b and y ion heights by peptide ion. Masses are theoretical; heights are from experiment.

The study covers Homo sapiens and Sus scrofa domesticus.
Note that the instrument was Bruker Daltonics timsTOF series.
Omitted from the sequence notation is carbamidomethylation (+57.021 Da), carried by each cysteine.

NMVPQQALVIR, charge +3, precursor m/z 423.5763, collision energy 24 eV
246.091|683 [b(2)] 288.203|96 [y(2)] 345.159|526 [b(3)] 387.271|438 [y(3)] 442.212|430 [b(4)] 462.785|710 [y(8)++] 500.355|999 [y(4)] 570.270|508 [b(5)] 571.393|771 [y(5)] 698.329|473 [b(6)]
699.451|228 [y(6)] 769.366|88 [b(7)] 827.510|736 [y(7)] 924.562|631 [y(8)]

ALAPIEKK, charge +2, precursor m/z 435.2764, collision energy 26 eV
256.166|328 [b(3)] 353.218|412 [b(4)] 517.334|691 [y(4)] 614.387|999 [y(5)] 685.424|770 [y(6)] 798.508|174 [y(7)]

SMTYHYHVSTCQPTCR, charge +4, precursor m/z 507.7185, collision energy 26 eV
320.127|453 [b(3)] 335.150|684 [y(2)] 436.197|351 [y(3)] 461.697|684 [y(7)++] 483.191|592 [b(4)] 510.224|842 [b(8)++] 533.250|999 [y(4)] 553.740|666 [b(9)++] 554.747|509 [y(9)++] 620.250|527 [b(5)]
684.279|444 [b(11)++] 748.308|472 [b(12)++] 783.313|796 [b(6)] 821.339|92 [y(6)] 920.372|657 [b(7)] 1106.472|194 [b(9)]

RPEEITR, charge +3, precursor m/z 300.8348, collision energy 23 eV
254.161|495 [b(2)] 276.167|276 [y(2)] 324.172|124 [y(5)++] 383.204|416 [b(3)] 389.251|999 [y(3)] 512.246|513 [b(4)] 518.293|139 [y(4)] 647.336|144 [y(5)]

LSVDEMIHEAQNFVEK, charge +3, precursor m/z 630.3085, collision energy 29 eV
522.292|269 [y(4)] 544.261|317 [b(5)] 551.270|698 [y(9)++] 636.335|107 [y(5)] 673.332|354 [y(11)++] 795.367|344 [y(13)++] 835.431|97 [y(7)] 844.901|376 [y(14)++] 888.417|999 [y(15)++] 1101.532|48 [y(9)]

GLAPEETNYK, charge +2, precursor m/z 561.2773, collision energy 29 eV
242.150|694 [b(3)] 424.219|999 [y(3)] 525.267|337 [y(4)] 654.309|452 [y(5)] 783.352|883 [y(6)] 880.405|683 [y(7)] 951.442|358 [y(8)]

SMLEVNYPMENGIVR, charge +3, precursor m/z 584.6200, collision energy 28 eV
274.187|920 [y(2)] 332.164|583 [b(3)] 344.193|821 [y(6)++] 387.271|504 [y(3)] 444.293|999 [y(4)] 458.239|811 [y(8)++] 461.206|950 [b(4)] 558.336|208 [y(5)] 560.275|376 [b(5)] 646.327|633 [y(11)++]
674.318|564 [b(6)] 687.378|692 [y(6)] 818.419|564 [y(7)] 837.381|702 [b(7)] 915.472|346 [y(8)] 934.434|208 [b(8)]

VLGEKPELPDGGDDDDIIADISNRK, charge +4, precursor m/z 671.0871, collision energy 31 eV
399.224|835 [b(4)] 504.289|999 [y(4)] 527.319|383 [b(5)] 617.373|534 [y(5)] 654.328|725 [b(13)++] 687.847|739 [y(12)++] 732.400|493 [y(6)] 803.437|602 [y(7)] 859.895|588 [y(16)++] 866.498|739 [b(8)]
908.421|698 [y(17)++] 916.521|766 [y(8)] 1192.621|383 [b(12)]